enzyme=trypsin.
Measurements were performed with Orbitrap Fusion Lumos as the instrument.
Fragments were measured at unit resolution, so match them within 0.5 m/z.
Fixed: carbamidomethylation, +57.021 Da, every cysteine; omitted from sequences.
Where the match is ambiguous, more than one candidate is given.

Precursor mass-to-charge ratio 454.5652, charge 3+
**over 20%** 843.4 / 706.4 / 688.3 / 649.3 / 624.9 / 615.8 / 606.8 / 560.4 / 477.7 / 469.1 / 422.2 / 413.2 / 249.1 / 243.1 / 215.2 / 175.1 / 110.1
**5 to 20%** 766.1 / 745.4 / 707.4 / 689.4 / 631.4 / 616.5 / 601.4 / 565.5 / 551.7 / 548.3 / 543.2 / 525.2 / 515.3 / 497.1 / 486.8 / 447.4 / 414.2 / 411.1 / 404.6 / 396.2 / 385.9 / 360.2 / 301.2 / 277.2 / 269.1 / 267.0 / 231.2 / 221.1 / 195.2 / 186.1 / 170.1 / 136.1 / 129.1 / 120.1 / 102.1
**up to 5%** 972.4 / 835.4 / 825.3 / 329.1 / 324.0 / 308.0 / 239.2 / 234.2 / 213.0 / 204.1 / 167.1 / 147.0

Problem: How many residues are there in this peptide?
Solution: 12 residues.

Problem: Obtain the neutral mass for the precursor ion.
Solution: Subtract 1.00728 from the m/z and multiply the result by 3: 1360.674 Da.

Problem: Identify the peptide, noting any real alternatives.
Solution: IEFEHGTTSGKR (prob. 0.99)

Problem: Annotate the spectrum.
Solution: 175.1 is y1, 360.2 is y3, 447.4 is y4, 548.3 is y5, 649.3 is y6, 706.4 is y7, 843.4 is y8, 422.2 is y8²⁺, 972.4 is y9, 486.8 is y9²⁺, 560.4 is y10²⁺, 624.9 is y11²⁺, 243.1 is b2, 688.3 is y7-H2O, 413.2 is y8-H2O²⁺, 615.8 is y11-H2O²⁺, 215.2 is a2, 110.1 is immonium H, 120.1 is immonium F, 707.4 is y7 isotope

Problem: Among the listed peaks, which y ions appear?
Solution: y1, y3, y4, y5, y6, y7, y8, y9, y10 and y11.

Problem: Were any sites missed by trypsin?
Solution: Number missed: 1, directly after K11.

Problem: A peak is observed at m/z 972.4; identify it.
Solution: Assignment for m/z 972.4: y9, i.e. the last 9 residues (EHGTTSGKR), charge 1+.